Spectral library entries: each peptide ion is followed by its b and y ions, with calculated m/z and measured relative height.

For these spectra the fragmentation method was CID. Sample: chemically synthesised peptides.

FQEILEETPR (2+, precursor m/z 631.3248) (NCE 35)
272.172 (390) "y2+"
276.134 (500) "b2+"
373.219 (490) "y3+"
405.177 (380) "b3+"
493.761 (20) "y8++"
502.262 (460) "y4+"
518.261 (490) "b4+"
557.791 (80) "y9++"
744.389 (959) "y6+"
760.388 (200) "b6+"
857.473 (440) "y7+"
889.430 (260) "b7+"
986.515 (999) "y8+"
990.478 (310) "b8+"
1114.574 (10) "y9+"

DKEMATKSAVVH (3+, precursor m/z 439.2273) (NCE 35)
156.077 (680) "y1+"
187.090 (191) "b3++"
213.129 (43) "y4++"
244.129 (85) "b2+"
255.145 (128) "y2+"
256.645 (85) "y5++"
320.692 (106) "y6++"
338.652 (64) "b6++"
354.214 (170) "y3+"
371.216 (255) "y7++"
373.172 (149) "b3+"
402.700 (64) "b7++"
406.735 (319) "y8++"
425.251 (553) "y4+"
446.216 (64) "b8++"
472.255 (383) "y9++"
481.734 (64) "b9++"
504.212 (213) "b4+"
512.283 (999) "y5+"
531.268 (106) "b10++"
536.776 (871) "y10++"
575.249 (149) "b5+"
580.803 (383) "b11++"
600.824 (64) "y11++"
640.378 (149) "y6+"
676.297 (170) "b6+"
741.425 (43) "y7+"
804.392 (64) "b7+"
1061.530 (21) "b10+"

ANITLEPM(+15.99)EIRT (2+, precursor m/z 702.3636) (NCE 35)
276.167 (90) "y2+"
299.171 (50) "b3+"
389.251 (50) "y3+"
400.219 (100) "b4+"
502.758 (20) "y8++"
513.303 (140) "b5+"
518.293 (40) "y4+"
553.282 (40) "y9++"
609.824 (180) "y10++"
642.346 (859) "b6+"
642.834 (430) "b11++"
665.329 (60) "y5+"
666.845 (50) "y11++"
739.398 (10) "b7+"
762.381 (999) "y6+"
886.434 (30) "b8+"
891.424 (639) "y7+"
1004.508 (270) "y8+"
1015.477 (30) "b9+"
1105.556 (270) "y9+"
1128.561 (110) "b10+"
1218.640 (20) "y10+"

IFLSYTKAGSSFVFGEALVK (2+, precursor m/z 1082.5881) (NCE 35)
359.265 (30) "y3+"
374.244 (30) "b3+"
430.302 (170) "y4+"
461.276 (30) "b4+"
548.805 (10) "y10++"
559.345 (80) "y5+"
578.306 (60) "b11++"
592.322 (20) "y11++"
616.366 (190) "y6+"
620.832 (20) "y12++"
624.339 (70) "b5+"
651.840 (20) "b12++"
701.374 (10) "b13++"
720.398 (50) "y14++"
725.387 (70) "b6+"
763.435 (280) "y7+"
770.922 (60) "y15++"
774.909 (40) "b14++"
803.419 (10) "b15++"
852.454 (110) "y16++"
853.482 (180) "b7+"
862.503 (130) "y8+"
867.940 (70) "b16++"
895.970 (140) "y17++"
903.459 (150) "b17++"
924.519 (480) "b8+"
952.512 (330) "y18++"
960.001 (90) "b18++"
981.540 (190) "b9+"
1009.572 (150) "y9+"
1026.046 (130) "y19++"
1068.572 (100) "b10+"
1096.604 (180) "y10+"
1155.604 (70) "b11+"
1183.636 (290) "y11+"
1240.657 (899) "y12+"
1302.673 (40) "b12+"
1311.694 (999) "y13+"
1401.741 (160) "b13+"
1439.789 (310) "y14+"
1540.837 (310) "y15+"
1548.810 (110) "b14+"
1605.831 (40) "b15+"
1703.900 (60) "y16+"
1734.874 (90) "b16+"
1790.932 (50) "y17+"
1805.911 (50) "b17+"
1904.016 (10) "y18+"
1918.995 (50) "b18+"

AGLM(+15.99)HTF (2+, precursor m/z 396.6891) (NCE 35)
129.066 (200) "b2+"
166.086 (360) "y1+"
242.150 (150) "b3+"
263.626 (40) "b5++"
267.134 (210) "y2+"
276.118 (20) "y4++"
314.150 (110) "b6++"
332.660 (999) "y5++"
361.171 (529) "y6++"
389.185 (90) "b4+"
404.193 (130) "y3+"
526.244 (200) "b5+"
551.228 (659) "y4+"
627.292 (370) "b6+"
664.312 (270) "y5+"
721.334 (340) "y6+"

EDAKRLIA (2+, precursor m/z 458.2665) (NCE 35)
203.139 (30) "y2+"
245.077 (30) "b2+"
300.659 (30) "b5++"
316.114 (10) "b3+"
336.232 (999) "y6++"
357.201 (10) "b6++"
393.745 (190) "y7++"
413.743 (240) "b7++"
444.209 (10) "b4+"
472.324 (110) "y4+"
600.310 (70) "b5+"
671.456 (90) "y6+"
713.394 (20) "b6+"

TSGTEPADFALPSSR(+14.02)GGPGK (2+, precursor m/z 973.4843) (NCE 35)
415.230 (20) "y5+"
476.199 (30) "b5+"
585.347 (20) "y6+"
644.289 (10) "b7+"
672.379 (30) "y7+"
735.889 (430) "y15++"
759.316 (140) "b8+"
800.410 (30) "y16++"
850.934 (10) "y17++"
856.464 (999) "y9+"
879.444 (130) "y18++"
900.432 (10) "b19++"
906.384 (20) "b9+"
922.961 (50) "y19++"
1040.585 (170) "y11+"
1090.505 (100) "b11+"
1187.653 (440) "y12+"
1302.680 (90) "y13+"
1373.717 (20) "y14+"
1470.770 (250) "y15+"
1531.739 (20) "b15+"
1599.812 (10) "y16+"
1645.782 (20) "b17+"

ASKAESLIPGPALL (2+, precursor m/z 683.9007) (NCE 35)
413.276 (20) "y4+"
470.297 (20) "y5+"
487.251 (30) "b5+"
561.811 (20) "b12++"
567.350 (999) "y6+"
574.283 (10) "b6+"
604.866 (40) "y12++"
618.353 (170) "b13++"
793.518 (10) "y8+"
800.451 (869) "b8+"
880.550 (30) "y9+"
897.504 (20) "b9+"
1122.615 (20) "b12+"

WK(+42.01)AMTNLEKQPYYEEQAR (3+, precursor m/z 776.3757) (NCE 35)
246.156 (10) "y2+"
357.192 (130) "b2+"
374.215 (20) "y3+"
387.684 (50) "b6++"
428.229 (60) "b3+"
479.717 (10) "y7++"
503.257 (40) "y4+"
528.243 (160) "y8++"
559.270 (20) "b4+"
572.795 (20) "b9++"
592.273 (30) "y9++"
632.300 (70) "y5+"
636.824 (60) "b10++"
656.320 (70) "y10++"
660.317 (30) "b5+"
685.350 (30) "b11++"
720.841 (40) "y11++"
766.882 (320) "b12++"
795.363 (140) "y6+"
834.405 (60) "y13++"
848.414 (10) "b13++"
884.929 (120) "y14++"
887.444 (40) "b7+"
912.935 (30) "b14++"
950.449 (190) "y15++"
958.427 (40) "y7+"
977.456 (100) "b15++"
985.967 (999) "y16++"
1016.487 (50) "b8+"
1041.485 (20) "b16++"
1055.479 (470) "y8+"
1071.020 (60) "y17++"
1077.004 (20) "b17++"
1144.582 (90) "b9+"
1183.538 (70) "y9+"
1272.641 (50) "b10+"
1311.633 (20) "y10+"

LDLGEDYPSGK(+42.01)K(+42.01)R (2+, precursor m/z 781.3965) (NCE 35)
345.224 (50) "y2+"
399.224 (10) "b4+"
460.253 (10) "y7++"
515.330 (20) "y3+"
528.266 (50) "b5+"
572.352 (70) "y4+"
610.799 (40) "y10++"
643.293 (130) "b6+"
659.383 (50) "y5+"
667.341 (200) "y11++"
724.854 (10) "y12++"
756.436 (999) "y6+"
806.357 (350) "b7+"
903.409 (20) "b8+"
919.500 (270) "y7+"
990.441 (30) "b9+"
1034.526 (190) "y8+"
1047.463 (10) "b10+"
1163.569 (40) "y9+"
1217.568 (50) "b11+"
1220.591 (60) "y10+"
1387.674 (40) "b12+"

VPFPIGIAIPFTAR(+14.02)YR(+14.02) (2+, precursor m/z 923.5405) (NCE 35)
344.197 (40) "b3+"
352.198 (40) "y2+"
441.250 (30) "b4+"
522.315 (10) "y3+"
526.306 (50) "y8++"
554.334 (90) "b5+"
561.825 (50) "y9++"
611.355 (20) "b6+"
618.367 (30) "y10++"
646.877 (80) "y11++"
694.399 (30) "y5+"
703.419 (30) "y12++"
724.439 (130) "b7+"
751.946 (999) "y13++"
795.476 (190) "b8+"
825.480 (559) "y14++"
841.468 (20) "y6+"
874.006 (480) "y15++"
908.560 (519) "b9+"
938.521 (450) "y7+"
1005.613 (20) "b10+"
1051.605 (170) "y8+"
1122.642 (290) "y9+"
1152.682 (30) "b11+"
1235.726 (60) "y10+"
1253.729 (10) "b12+"
1292.747 (130) "y11+"
1324.766 (20) "b13+"
1405.831 (30) "y12+"
1494.883 (20) "b14+"
1502.884 (120) "y13+"
1649.953 (10) "y14+"
1657.946 (100) "b15+"

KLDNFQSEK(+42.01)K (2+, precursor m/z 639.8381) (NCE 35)
242.186 (130) "b2+"
317.218 (599) "y2+"
331.179 (10) "y5++"
357.213 (390) "b3+"
404.714 (20) "y6++"
446.261 (150) "y3+"
461.735 (50) "y7++"
471.256 (100) "b4+"
481.733 (40) "b8++"
519.249 (10) "y8++"
533.293 (569) "y4+"
566.785 (120) "b9++"
575.791 (370) "y9++"
618.325 (350) "b5+"
661.352 (200) "y5+"
746.383 (250) "b6+"
808.420 (360) "y6+"
833.415 (110) "b7+"
922.463 (849) "y7+"
962.458 (589) "b8+"
1037.490 (929) "y8+"
1132.563 (559) "b9+"
1150.574 (999) "y9+"

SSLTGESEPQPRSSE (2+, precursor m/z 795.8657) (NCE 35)
288.155 (20) "b3+"
389.203 (50) "b4+"
446.225 (20) "b5+"
478.226 (30) "y4+"
575.278 (999) "y5+"
601.768 (20) "y11++"
635.307 (50) "b12++"
652.292 (150) "y12++"
662.299 (50) "b7+"
678.823 (40) "b13++"
703.337 (40) "y6+"
708.834 (180) "y13++"
722.339 (220) "b14++"
752.350 (30) "y14++"
800.390 (180) "y7+"
888.395 (20) "b9+"
929.432 (180) "y8+"
1016.453 (719) "b10+"
1113.506 (20) "b11+"
1145.507 (50) "y10+"
1202.528 (180) "y11+"
1269.607 (40) "b12+"
1303.576 (40) "y12+"
1356.639 (10) "b13+"